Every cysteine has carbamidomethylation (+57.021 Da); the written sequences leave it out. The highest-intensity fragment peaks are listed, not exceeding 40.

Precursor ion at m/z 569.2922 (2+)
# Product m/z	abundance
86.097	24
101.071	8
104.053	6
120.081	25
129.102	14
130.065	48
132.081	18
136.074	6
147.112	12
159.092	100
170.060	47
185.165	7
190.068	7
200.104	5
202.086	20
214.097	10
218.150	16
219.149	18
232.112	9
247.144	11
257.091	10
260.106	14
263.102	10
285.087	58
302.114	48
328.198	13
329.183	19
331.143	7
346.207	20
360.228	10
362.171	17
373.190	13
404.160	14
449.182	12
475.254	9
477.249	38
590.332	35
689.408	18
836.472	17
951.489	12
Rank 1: WDFVIMQAK, confident
Modified residues: none
Calculated monoisotopic mass: 1136.5689 Da
Precursor error: +0.9 ppm
Bond coverage: 8 of 8
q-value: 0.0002
Protein: Regulator of G-protein signaling 9 (Rgs9, O54828)
Observed mass: 1136.570 Da
Peak annotations:
86.097	immonium L/I
101.071	immonium Q
104.053	immonium M
120.081	immonium F
129.102	y1-H2O
147.112	y1
159.092	immonium W
200.104	internal QA
218.150	y2
219.149	internal FV-CO
232.112	internal MQ-CO
247.144	internal FV
260.106	internal MQ
263.102	internal DF
302.114	b2
328.198	y3-H2O
329.183	y3-NH3
331.143	internal MQA
346.207	y3
360.228	internal FVI
362.171	internal DFV
373.190	internal IMQ
449.182	b3
475.254	internal DFVI
477.249	y4
590.332	y5
689.408	y6
836.472	y7
951.489	y8

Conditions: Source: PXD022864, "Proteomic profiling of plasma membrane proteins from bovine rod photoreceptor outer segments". Species listed for the study: Bos taurus and Mus musculus. Experimental condition: material: retina serial section; section number: 2. Protein digestion was performed with trypsin. MS/MS on Q Exactive HF, fragmentation by HCD.